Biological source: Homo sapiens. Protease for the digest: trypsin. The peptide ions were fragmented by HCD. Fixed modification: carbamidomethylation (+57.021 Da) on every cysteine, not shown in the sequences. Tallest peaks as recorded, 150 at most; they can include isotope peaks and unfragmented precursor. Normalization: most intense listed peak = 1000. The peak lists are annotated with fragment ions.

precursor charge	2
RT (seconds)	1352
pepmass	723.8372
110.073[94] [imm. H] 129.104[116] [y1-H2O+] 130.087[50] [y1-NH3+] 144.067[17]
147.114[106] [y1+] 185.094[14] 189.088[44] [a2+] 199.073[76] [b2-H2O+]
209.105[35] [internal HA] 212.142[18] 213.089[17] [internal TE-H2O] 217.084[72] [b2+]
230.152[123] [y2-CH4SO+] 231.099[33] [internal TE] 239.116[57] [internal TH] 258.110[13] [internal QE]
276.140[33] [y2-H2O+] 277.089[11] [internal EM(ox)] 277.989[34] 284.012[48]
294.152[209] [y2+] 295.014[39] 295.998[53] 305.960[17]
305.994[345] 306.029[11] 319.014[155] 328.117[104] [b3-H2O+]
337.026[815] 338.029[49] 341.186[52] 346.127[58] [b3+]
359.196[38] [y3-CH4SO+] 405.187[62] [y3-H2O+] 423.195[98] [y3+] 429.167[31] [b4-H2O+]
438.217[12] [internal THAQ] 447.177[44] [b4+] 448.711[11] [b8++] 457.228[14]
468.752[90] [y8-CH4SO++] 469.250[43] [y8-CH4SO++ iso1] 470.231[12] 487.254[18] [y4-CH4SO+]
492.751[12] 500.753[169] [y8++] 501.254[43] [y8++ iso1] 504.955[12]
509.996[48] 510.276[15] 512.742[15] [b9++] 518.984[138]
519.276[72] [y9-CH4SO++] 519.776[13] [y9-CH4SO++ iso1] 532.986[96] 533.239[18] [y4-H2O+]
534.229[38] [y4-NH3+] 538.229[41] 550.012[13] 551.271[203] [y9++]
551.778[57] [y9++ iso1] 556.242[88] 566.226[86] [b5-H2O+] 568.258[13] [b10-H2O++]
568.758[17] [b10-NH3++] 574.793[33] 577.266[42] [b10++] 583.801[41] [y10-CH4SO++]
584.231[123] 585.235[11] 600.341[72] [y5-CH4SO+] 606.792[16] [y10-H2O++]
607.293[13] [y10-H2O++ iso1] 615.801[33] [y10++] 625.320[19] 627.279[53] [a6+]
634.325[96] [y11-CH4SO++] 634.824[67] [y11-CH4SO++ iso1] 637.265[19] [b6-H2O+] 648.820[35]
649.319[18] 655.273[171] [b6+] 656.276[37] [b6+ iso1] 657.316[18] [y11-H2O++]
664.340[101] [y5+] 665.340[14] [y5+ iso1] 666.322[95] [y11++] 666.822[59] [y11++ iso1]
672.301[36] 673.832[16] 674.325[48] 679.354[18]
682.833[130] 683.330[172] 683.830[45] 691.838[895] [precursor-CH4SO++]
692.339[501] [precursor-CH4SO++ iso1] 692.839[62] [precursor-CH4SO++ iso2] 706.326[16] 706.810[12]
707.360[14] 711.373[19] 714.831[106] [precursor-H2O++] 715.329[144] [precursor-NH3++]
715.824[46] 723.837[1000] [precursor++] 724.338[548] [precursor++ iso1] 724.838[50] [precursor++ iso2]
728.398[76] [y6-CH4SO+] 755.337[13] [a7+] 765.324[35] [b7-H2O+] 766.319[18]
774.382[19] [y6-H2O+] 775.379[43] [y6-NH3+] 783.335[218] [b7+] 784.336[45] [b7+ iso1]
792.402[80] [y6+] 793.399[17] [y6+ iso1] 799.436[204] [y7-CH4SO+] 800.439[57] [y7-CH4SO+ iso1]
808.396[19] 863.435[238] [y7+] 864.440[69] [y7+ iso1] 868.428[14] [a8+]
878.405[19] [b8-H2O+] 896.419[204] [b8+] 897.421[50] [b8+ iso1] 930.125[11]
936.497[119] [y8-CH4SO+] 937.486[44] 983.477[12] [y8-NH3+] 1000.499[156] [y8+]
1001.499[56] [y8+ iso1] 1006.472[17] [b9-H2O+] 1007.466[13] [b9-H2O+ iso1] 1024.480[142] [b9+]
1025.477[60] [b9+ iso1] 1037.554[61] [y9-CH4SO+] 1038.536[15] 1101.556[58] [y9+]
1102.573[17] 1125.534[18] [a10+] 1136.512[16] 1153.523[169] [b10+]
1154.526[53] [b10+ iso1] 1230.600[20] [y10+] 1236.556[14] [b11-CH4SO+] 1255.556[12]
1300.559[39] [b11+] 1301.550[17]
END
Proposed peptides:
- DTETHAQLQEM(ox)K (99%)
Formula: C58H95N17O24S
Bond coverage: 11 of 11
Protein match: Coiled-coil domain-containing protein 136 (CCDC136, Q96JN2)
Protein's organism: Homo sapiens
Measured neutral mass: 1445.660 Da
Order not shown by the fragments: none